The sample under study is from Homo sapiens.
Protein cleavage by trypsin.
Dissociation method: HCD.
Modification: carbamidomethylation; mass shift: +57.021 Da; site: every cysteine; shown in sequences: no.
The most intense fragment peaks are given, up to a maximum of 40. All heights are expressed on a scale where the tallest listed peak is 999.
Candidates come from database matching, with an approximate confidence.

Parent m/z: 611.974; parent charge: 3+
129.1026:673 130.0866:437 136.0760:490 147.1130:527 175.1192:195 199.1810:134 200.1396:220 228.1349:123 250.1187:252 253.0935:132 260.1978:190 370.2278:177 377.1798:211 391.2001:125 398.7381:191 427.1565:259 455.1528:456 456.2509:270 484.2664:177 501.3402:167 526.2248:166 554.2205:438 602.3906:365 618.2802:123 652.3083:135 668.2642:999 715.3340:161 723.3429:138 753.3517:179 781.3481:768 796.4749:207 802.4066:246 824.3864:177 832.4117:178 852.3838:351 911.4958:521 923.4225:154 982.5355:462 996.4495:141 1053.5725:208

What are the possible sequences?
SDDHVNIAAN[+0.9840]GHTLQIK
Chance of being right: 99%

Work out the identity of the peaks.
y1-H2O = 129.1026, y1-NH3 = 130.0866, y1 = 147.1130, NI-CO internal = 200.1396, NI internal = 228.1349, DH internal = 253.0935, y2 = 260.1978, y6(2+) = 370.2278, y7(2+) = 398.7381, a4 = 427.1565, b4 = 455.1528, y8(2+) = 456.2509, y4 = 501.3402, a5 = 526.2248, b5 = 554.2205, y5 = 602.3906, b6 = 668.2642, a7 = 753.3517, b7 = 781.3481, y7 = 796.4749, a8 = 824.3864, b8 = 852.3838, y8 = 911.4958, b9 = 923.4225, y9 = 982.5355, y10 = 1053.5725